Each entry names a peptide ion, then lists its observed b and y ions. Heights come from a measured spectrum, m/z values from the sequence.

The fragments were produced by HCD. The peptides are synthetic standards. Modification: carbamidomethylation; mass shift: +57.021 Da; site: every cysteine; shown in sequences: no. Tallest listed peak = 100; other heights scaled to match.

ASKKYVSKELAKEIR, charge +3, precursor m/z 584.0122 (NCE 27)
159.076 5 b2
175.119 9 y1
273.174 2 y4++
287.171 8 b3
288.203 43 y2
308.692 5 y5++
365.235 15 y6++
415.266 9 b4
417.246 13 y3
429.756 13 y7++
446.766 16 b8++
493.803 7 y8++
511.287 22 b9++
537.319 20 y9++
545.341 25 y4
567.830 27 b10++
586.854 20 y10++
603.348 20 b11++
616.378 40 y5
667.396 8 b12++
668.385 82 y11++
677.398 8 b6
729.462 24 y6
731.917 32 b13++
732.433 100 y12++
764.430 5 b7
788.459 3 b14++
796.480 15 y13++
839.996 3 y14++
858.504 18 y7
892.525 5 b8
986.599 2 y8
1021.568 4 b9
1073.631 4 y9
1172.700 2 y10

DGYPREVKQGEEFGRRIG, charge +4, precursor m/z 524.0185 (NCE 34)
173.056 4 b2
189.123 1 y2
279.677 1 y5++
336.119 2 b3
345.224 1 y3
353.211 11 y6++
377.524 3 b10+++
383.532 1 y10+++
417.733 6 y7++
426.230 4 y11+++
459.253 5 y12+++
473.243 1 b8++
502.267 1 y13+++
510.765 29 y9++
537.272 2 b9++
554.301 3 y14+++
565.783 7 b10++
574.794 38 y10++
586.652 100 y15+++
589.273 1 b5
638.841 9 y11++
641.006 13 y16+++
660.013 11 y17+++
688.376 3 y12++
718.315 5 b6
752.897 2 y13++
817.384 3 b7
945.479 2 b8

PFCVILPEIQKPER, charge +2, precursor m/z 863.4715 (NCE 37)
175.119 13 y1
245.128 20 b2
304.162 3 y2
401.214 13 y3
405.159 57 b3
498.777 3 y8++
504.228 33 b4
529.309 4 y4
617.312 15 b5
657.368 3 y5
730.396 1 b6
770.452 12 y6
899.495 4 y7
996.547 100 y8
1109.631 38 y9
1222.715 26 y10
1321.784 11 y11
1481.814 6 y12

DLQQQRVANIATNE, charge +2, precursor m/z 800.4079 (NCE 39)
148.060 18 y1
229.118 29 b2
262.103 64 y2
357.177 19 b3
363.151 13 y3
434.735 7 b7++
470.254 7 b8++
485.235 10 b4
527.275 6 b9++
583.817 4 b10++
613.294 7 b5
769.395 41 b6
868.464 13 b7
939.501 30 b8
987.522 4 y9
1053.544 100 b9
1115.580 6 y10
1166.628 13 b10
1237.665 10 b11
1243.639 4 y11

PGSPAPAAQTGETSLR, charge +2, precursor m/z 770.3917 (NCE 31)
155.081 8 b2
175.119 4 y1
242.114 26 b3
288.203 1 y2
339.166 4 b4
375.235 1 y3
410.203 33 b5
476.283 4 y4
507.256 1 b6
565.794 70 y11++
578.293 4 b7
601.312 7 y12++
605.325 1 y5
649.330 3 b8
649.839 40 y13++
662.347 8 y6
693.355 14 y14++
721.865 1 y15++
763.394 13 y7
777.389 2 b9
878.437 1 b10
891.453 15 y8
962.490 18 y9
1033.527 8 y10
1064.501 1 b12
1130.580 100 y11
1165.548 1 b13
1201.617 11 y12
1298.670 17 y13
1385.702 2 y14
1442.723 4 y15

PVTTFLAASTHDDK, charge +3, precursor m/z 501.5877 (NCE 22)
147.113 19 y1
197.128 74 b2
262.140 53 y2
298.176 14 b3
351.656 13 y6++
377.167 10 y3
387.175 30 y7++
399.224 5 b4
422.693 31 y8++
479.235 19 y9++
514.226 14 y4
546.292 38 b5
552.770 19 y10++
603.293 19 y11++
615.273 14 y5
621.312 27 b12++
653.817 100 y12++
659.376 24 b6
678.825 7 b13++
702.305 41 y6
730.413 16 b7
773.342 46 y7
844.380 35 y8
957.464 7 y9

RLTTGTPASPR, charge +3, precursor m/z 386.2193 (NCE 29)
175.119 14 y1
264.150 75 y5++
265.158 1 b5++
270.192 5 b2
272.172 12 y2
315.682 1 b6++
359.204 40 y3
371.240 9 b3
430.241 90 y4
472.288 15 b4
527.294 100 y5
529.309 64 b5
630.357 26 b6
685.363 1 y7